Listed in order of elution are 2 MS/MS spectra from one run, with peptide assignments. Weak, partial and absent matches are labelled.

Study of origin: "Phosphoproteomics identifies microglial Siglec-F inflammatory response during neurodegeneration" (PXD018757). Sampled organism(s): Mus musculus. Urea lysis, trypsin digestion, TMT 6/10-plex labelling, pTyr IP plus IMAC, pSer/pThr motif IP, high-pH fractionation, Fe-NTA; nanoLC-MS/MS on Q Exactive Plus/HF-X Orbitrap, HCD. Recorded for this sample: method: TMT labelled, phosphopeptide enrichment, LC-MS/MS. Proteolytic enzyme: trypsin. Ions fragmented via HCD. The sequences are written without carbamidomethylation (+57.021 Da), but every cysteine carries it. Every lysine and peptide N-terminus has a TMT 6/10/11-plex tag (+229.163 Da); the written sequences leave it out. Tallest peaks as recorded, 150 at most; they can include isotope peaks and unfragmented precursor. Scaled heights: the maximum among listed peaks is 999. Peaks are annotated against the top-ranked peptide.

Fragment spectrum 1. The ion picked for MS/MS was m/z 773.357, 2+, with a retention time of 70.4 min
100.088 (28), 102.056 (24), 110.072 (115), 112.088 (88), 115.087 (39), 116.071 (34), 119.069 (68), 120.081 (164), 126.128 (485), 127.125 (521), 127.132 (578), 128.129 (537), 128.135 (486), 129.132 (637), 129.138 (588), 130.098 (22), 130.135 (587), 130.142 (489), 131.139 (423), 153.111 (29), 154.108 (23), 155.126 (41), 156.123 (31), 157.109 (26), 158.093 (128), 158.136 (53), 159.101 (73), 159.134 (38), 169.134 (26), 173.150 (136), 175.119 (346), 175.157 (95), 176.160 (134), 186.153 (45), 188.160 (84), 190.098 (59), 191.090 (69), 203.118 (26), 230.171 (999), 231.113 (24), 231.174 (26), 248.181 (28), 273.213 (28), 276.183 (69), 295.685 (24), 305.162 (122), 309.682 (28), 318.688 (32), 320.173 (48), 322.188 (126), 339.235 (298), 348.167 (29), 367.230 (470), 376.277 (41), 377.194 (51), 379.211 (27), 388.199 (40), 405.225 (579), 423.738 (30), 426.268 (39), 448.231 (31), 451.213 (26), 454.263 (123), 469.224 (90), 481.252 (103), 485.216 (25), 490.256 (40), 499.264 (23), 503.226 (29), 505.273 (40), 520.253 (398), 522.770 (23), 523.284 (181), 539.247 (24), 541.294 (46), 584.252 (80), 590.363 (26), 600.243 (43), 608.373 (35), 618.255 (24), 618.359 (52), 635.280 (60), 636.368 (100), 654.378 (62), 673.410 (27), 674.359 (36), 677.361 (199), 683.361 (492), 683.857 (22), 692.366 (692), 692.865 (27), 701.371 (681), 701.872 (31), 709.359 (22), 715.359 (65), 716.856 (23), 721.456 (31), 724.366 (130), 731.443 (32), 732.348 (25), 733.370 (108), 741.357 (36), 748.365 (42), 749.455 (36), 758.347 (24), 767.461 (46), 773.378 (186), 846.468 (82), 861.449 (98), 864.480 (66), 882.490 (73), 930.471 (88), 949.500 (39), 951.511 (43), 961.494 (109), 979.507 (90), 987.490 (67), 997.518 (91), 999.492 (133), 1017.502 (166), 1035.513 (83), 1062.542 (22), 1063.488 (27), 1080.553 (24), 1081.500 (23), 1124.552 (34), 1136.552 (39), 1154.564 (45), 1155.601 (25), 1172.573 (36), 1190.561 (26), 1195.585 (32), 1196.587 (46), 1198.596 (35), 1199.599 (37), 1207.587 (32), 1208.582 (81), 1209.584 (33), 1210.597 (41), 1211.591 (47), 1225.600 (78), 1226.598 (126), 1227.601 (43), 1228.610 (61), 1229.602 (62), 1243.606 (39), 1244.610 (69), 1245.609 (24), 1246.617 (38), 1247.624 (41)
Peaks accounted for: no assignments
Interpretation: none found
Observed mass: 1544.699 Da

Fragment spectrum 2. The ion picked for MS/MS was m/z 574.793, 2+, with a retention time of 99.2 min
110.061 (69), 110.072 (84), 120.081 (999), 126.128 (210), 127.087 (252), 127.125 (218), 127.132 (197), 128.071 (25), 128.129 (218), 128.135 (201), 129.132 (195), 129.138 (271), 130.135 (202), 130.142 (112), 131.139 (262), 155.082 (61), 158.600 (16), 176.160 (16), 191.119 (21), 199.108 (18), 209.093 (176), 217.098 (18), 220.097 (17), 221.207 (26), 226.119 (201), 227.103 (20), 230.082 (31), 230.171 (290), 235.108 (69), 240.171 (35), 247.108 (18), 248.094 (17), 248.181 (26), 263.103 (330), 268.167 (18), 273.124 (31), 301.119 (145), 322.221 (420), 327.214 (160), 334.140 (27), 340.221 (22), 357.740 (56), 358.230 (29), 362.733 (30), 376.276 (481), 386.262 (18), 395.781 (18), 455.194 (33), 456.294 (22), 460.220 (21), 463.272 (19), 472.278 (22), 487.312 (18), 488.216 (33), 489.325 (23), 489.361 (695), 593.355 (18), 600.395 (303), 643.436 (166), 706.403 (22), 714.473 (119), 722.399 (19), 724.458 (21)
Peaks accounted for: no assignments
Interpretation: unidentified
Observed mass: 1147.571 Da